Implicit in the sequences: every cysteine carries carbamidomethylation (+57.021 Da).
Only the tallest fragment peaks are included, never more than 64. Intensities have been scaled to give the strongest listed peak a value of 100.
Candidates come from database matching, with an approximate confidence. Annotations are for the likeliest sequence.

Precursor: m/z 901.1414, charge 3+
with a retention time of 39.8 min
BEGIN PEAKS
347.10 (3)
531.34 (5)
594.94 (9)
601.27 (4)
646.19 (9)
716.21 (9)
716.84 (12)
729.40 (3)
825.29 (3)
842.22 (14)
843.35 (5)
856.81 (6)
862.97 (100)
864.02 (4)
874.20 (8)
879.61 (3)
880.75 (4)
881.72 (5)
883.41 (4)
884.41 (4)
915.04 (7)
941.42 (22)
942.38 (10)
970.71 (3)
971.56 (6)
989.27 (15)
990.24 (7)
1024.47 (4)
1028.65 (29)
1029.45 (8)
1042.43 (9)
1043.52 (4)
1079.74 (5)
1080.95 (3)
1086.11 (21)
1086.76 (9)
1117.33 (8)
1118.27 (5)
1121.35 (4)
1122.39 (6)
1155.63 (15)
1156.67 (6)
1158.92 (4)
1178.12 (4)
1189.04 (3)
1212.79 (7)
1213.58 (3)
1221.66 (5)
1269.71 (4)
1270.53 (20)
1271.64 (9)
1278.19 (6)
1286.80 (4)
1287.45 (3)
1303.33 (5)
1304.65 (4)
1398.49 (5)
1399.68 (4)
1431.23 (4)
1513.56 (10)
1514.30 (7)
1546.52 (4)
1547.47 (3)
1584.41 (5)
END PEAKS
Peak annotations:
m/z 347.10: y3
m/z 531.34: y5
m/z 594.94: y11^2
m/z 601.27: b5
m/z 646.19: y6
m/z 716.84: y14^2
m/z 842.22: b7
m/z 843.35: b7 iso1
m/z 862.97: y24^3
m/z 874.20: y8
m/z 880.75: y17^2
m/z 941.42: b8
m/z 942.38: b8 iso1
m/z 989.27: y9
m/z 990.24: y9 iso1
m/z 1024.47: b9-H2O
m/z 1028.65: b19^2
m/z 1042.43: b9
m/z 1043.52: b9 iso1
m/z 1086.11: b20^2
m/z 1117.33: y10
m/z 1118.27: y10 iso1
m/z 1121.35: b21^2
m/z 1155.63: b10
m/z 1156.67: b10 iso1
m/z 1158.92: y22^2
m/z 1178.12: b22^2
m/z 1221.66: b23^2
m/z 1270.53: b11
m/z 1271.64: b11 iso1
m/z 1278.19: b24^2
m/z 1398.49: b13
m/z 1399.68: b13 iso1
m/z 1513.56: b14
m/z 1546.52: y15
m/z 1547.47: y15 iso1
Best match: DLRSEQIVTIDGADAKDLDDAISLK
Assignment confidence: 99%
Other candidates: none
Modified residues: none; Molecular formula: C114H193N31O44; Calculated monoisotopic mass: 2700.3818 Da; Mass error: +7.6 ppm; Matched intensity: 75%; Bonds covered: 19 of 24; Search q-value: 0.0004; Species: Trichococcus patagoniensis; Neutral mass: 2700.402 Da; Residues the ladder does not order: L2-R3, S4-E5, Q6-I7, G12-A13, L18-D19

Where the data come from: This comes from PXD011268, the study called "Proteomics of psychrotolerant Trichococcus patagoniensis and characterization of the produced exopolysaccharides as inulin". Sample species: Trichococcus patagoniensis. Conditions of this sample: strain: DSM 18806T; material: cells; treatment: growth at 0 °C; extract: French press lysate, in-gel tryptic digest; fraction: gel slice b. Peptides were produced with trypsin as the protease. Fragment spectra were generated by CID and measured on LTQ Orbitrap. Fragments were measured at unit resolution, so match them within 0.5 m/z.